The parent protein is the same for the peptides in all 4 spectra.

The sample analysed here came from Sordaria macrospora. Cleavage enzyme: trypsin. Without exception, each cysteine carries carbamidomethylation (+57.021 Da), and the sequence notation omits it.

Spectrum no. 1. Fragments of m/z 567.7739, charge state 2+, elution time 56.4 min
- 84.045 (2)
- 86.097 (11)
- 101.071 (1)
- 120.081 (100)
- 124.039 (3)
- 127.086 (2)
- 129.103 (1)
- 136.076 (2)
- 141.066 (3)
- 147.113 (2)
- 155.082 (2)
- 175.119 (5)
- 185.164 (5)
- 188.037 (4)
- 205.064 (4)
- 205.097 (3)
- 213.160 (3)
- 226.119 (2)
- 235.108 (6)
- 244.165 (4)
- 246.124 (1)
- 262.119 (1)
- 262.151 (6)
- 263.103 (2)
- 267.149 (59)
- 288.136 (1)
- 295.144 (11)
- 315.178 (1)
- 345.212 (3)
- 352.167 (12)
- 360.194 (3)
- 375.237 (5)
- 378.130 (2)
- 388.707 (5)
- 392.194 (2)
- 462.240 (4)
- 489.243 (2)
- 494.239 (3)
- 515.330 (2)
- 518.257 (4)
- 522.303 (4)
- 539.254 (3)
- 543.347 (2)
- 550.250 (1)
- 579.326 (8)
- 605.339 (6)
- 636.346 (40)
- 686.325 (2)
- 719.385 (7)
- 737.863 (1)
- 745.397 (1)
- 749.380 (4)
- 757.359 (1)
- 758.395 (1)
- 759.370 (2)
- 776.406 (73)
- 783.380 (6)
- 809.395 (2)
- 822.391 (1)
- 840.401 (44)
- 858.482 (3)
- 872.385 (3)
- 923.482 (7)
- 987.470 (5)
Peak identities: imm. L/I = 86.097, imm. F = 120.081, y1 = 175.119, int GM[Oxidation] = 205.064, int FG = 205.097, int GGF = 262.119, y2 = 262.151, a2 = 267.149, b2 = 295.144, b3 = 352.167, y7-CH4SO 2+ = 360.194, y3 = 375.237, y7 2+ = 392.194, y9-CH4SO 2+ = 462.240, y9 2+ = 494.239, y4 = 522.303, y5 = 579.326, y6 = 636.346, y7-CH4SO = 719.385, y8-CH4SO = 776.406, y7 = 783.380, b8-CH4SO = 809.395, y8-H2O = 822.391, y8 = 840.401, y9 = 987.470
Candidate sequences:
#1 FFGM[Oxidation]GGFLSR 99%

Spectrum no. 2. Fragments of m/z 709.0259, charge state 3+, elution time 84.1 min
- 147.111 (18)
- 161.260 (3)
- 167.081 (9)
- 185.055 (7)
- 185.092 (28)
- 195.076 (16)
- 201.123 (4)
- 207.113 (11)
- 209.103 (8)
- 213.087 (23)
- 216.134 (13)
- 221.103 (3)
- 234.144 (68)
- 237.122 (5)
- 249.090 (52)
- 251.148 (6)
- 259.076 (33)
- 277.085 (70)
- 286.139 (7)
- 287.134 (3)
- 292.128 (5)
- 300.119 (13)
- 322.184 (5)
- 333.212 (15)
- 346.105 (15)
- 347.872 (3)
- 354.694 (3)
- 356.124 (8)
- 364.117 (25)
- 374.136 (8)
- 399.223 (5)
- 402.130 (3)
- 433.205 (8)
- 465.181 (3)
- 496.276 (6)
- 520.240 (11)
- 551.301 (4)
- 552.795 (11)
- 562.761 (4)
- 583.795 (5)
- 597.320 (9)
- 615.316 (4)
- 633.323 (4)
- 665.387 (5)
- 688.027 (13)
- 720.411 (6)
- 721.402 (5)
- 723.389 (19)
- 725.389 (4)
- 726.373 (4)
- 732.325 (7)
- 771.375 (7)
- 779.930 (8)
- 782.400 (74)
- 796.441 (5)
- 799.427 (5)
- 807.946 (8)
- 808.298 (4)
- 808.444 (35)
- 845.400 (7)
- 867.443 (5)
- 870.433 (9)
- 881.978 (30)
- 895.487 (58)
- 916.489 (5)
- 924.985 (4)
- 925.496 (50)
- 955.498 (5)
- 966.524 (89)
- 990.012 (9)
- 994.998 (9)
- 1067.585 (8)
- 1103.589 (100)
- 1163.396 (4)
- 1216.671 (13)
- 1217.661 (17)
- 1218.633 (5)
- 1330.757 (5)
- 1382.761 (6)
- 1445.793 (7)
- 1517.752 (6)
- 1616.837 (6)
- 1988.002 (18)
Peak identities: y1 = 147.111, int HA = 209.103, b2-CH4SO = 213.087, y2-H2O = 216.134, y2 = 234.144, a2 = 249.090, int LH = 251.148, b2-H2O = 259.076, b2 = 277.085, int GLD = 286.139, int GQT = 287.134, int SFG = 292.128, b3-CH4SO = 300.119, int LHA = 322.184, y3 = 333.212, b3-H2O = 346.105, b3 = 364.117, int GLDI = 399.223, int FGLD = 433.205, y4 = 496.276, y5 = 597.320, y12 2+ = 665.387, y6 = 725.389, y7 = 782.400, y15-NH3 2+ = 799.427, y15 2+ = 807.946, b8-CH4SO = 845.400, y8 = 895.487, y17-NH3 2+ = 916.489, y17 2+ = 924.985, y9 = 966.524, y10 = 1103.589, y11 = 1216.671
Candidate sequences:
#1 M[Oxidation]ESFGLDILHAIGQTYVSK 99%

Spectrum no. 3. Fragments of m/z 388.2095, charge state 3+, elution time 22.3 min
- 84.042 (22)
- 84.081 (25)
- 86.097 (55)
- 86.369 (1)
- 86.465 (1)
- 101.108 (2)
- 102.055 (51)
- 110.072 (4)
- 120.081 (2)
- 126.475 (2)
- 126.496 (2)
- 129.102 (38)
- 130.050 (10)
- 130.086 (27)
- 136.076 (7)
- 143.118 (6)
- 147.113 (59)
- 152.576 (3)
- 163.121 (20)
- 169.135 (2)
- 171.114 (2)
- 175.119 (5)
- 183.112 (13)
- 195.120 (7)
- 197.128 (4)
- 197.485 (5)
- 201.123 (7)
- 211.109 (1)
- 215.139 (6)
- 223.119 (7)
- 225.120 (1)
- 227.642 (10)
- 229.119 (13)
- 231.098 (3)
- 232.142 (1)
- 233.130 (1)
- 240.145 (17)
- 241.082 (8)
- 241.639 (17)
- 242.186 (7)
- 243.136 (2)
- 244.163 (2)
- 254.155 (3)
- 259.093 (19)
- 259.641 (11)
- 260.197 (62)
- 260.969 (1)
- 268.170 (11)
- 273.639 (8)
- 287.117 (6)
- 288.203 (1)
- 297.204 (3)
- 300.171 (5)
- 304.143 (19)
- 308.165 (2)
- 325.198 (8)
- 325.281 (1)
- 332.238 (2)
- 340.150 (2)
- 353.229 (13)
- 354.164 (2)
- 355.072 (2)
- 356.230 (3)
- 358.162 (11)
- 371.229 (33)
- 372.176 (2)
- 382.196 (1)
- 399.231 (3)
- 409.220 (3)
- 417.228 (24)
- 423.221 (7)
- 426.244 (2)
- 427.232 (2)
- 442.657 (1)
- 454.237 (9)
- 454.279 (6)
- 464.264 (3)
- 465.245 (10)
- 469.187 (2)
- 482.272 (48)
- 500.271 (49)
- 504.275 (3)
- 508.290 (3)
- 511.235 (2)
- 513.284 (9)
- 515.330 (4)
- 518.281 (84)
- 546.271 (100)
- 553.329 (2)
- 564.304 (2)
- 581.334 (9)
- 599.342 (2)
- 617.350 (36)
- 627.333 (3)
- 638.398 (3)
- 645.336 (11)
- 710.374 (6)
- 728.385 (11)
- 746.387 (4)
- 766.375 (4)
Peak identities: imm. K-NH3 = 84.081, imm. L/I = 86.097, imm. K = 101.108, imm. E = 102.055, y1-H2O = 129.102, y1-NH3 = 130.086, y1 = 147.113, b2 2+ = 152.576, int EV-CO = 201.123, int EV-H2O = 211.109, int LE-CO = 215.139, int EV = 229.119, int EE-CO = 231.098, b2-CH4SO = 240.145, int EE-H2O = 241.082, y2-H2O = 242.186, int LE = 243.136, int EE = 259.093, y4 2+ = 259.641, y2 = 260.197, b4 2+ = 273.639, b2-NH3 = 287.117, y5-H2O 2+ = 300.171, b2 = 304.143, int EVE-H2O = 340.150, b3-CH4SO = 353.229, int EEL-H2O = 354.164, int EVE = 358.162, y3-H2O = 371.229, int EEL = 372.176, b3 = 417.228, b4-CH4SO = 482.272, y4-H2O = 500.271, y8 2+ = 508.290, y4 = 518.281, b4 = 546.271, y5-H2O = 599.342, y5 = 617.350, b5-H2O = 627.333, b5 = 645.336, y6-H2O = 728.385, y6 = 746.387
Candidate sequences:
#1 M[Oxidation]RLEVEELK 99%

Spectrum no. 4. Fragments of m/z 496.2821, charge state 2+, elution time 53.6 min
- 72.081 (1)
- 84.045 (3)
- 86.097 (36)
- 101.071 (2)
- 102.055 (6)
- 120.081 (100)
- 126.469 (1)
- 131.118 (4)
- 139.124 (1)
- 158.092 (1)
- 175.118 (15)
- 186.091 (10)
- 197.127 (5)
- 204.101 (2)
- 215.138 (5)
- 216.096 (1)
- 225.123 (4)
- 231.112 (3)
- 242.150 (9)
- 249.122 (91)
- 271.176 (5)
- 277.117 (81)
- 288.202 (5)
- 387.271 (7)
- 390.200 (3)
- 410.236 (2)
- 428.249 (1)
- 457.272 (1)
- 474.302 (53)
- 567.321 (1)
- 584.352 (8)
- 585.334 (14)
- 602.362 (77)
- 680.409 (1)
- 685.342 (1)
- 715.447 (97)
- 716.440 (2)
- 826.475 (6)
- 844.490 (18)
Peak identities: imm. V = 72.081, imm. E-H2O = 84.045, imm. L/I = 86.097, imm. Q = 101.071, imm. E = 102.055, imm. F = 120.081, y1-NH3 = 158.092, y1 = 175.118, int QS = 216.096, int IQ = 242.150, a2 = 249.122, y2-NH3 = 271.176, b2 = 277.117, y2 = 288.202, y3 = 387.271, b3 = 390.200, int IQSV = 428.249, y4-NH3 = 457.272, y4 = 474.302, y5-H2O = 584.352, y5-NH3 = 585.334, y5 = 602.362, y6 = 715.447, y7-H2O = 826.475, y7 = 844.490
Candidate sequences:
#1 FEIQSVLR 99%

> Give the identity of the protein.
J domain-containing protein (SMACR_07415, A0A8S8ZLT3).

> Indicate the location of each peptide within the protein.
MRLEVEELK (303-311), MESFGLDILHAIGQTYVSK (312-330), FFGMGGFLSR (340-349), FEIQSVLR (414-421).

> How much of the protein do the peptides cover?
46 of 522 amino acid residues (9%).